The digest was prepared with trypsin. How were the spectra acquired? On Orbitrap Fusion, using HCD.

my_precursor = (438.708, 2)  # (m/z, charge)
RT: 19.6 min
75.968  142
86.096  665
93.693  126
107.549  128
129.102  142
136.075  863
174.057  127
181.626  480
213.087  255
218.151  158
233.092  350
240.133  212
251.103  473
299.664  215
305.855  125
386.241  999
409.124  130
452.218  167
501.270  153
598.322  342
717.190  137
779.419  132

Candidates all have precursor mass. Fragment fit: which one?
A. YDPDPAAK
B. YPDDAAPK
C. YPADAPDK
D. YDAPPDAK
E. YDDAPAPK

Answer: A
A count of matched b and y ions gives 5 for A, 2 for B, 0 for C, 3 for D and 2 for E.

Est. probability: 98%
Assigned peaks: {"y4": 386.24, "immonium Y": 136.08, "a2": 251.10, "y6": 598.32, "int(DP)": 213.09, "y6++": 299.66, "int(PAA)": 240.13, "int(PDPAA)": 452.22, "y2": 218.15, "y5": 501.27, "y1-H2O": 129.10}